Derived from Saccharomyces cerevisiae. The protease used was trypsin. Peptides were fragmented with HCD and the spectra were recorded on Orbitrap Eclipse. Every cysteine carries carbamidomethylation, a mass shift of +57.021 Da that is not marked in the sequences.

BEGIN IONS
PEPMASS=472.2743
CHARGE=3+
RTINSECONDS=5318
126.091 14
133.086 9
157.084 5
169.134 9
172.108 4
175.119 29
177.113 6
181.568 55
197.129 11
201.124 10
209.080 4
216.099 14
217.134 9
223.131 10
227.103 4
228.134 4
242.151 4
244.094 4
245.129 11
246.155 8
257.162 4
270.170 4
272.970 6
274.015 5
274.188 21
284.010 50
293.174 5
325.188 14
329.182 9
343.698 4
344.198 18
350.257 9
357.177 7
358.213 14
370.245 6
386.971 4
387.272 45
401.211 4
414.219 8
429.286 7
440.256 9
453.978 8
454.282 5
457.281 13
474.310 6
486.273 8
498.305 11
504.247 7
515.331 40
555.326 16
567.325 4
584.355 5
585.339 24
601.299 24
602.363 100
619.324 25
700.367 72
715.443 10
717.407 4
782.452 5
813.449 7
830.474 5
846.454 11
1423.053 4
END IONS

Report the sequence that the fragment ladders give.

Neutral mass 1413.801 Da (precursor m/z 472.2743, 3+).

y series from the C-terminal end, starting value H2O + H+ (19.018):
y1 175.119: +156.101 = R
y2 274.188: +99.069 = V
y3 387.272: +113.084 = L/I
y4 515.331: +128.059 = Q
y5 602.363: +87.032 = S
y6 715.443: +113.080 = L/I
y7 830.474: +115.031 = D
From the last y ion up to MH+: 584.33 = an unread stretch

Starting from a proton (1.007), the b series reads from the N-terminus:
b2 197.129: +196.122 = a gap (could be P + V, in either order)
b3 344.198: +147.069 = F
b4 457.281: +113.083 = L/I
b5 585.339: +128.058 = Q
b6 700.367: +115.028 = D
b7 813.449: +113.082 = L/I

What the steps support is {196.122}FLQDLSQLVR; they leave the rest open. L stands for leucine or isoleucine, which have the same mass.

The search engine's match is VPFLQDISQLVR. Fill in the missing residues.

VP weighs 196.121, for the gap of 196.122.
The peptide's calculated mass is 1413.798 Da.

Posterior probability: 98%
Peak annotations: a2 = 169.134 | y1 = 175.119 | b2 = 197.129 | internal IS = 201.124 | internal SQ = 216.099 | internal PF-CO = 217.134 | internal LQ = 242.151 | internal QD = 244.094 | internal PF = 245.129 | y2-NH3 = 257.162 | y2 = 274.188 | y5-NH3^2+ = 293.174 | internal ISQ = 329.182 | b3 = 344.198 | internal LQD = 357.177 | internal PFL = 358.213 | y3-NH3 = 370.245 | y3 = 387.272 | a4 = 429.286 | b4 = 457.281 | internal PFLQ = 486.273 | y4-NH3 = 498.305 | internal FLQD = 504.247 | y4 = 515.331 | b5-H2O = 567.325 | y5-H2O = 584.355 | b5 = 585.339 | internal PFLQD = 601.299 | y5 = 602.363 | b6 = 700.367 | y6 = 715.443 | b7 = 813.449 | y7 = 830.474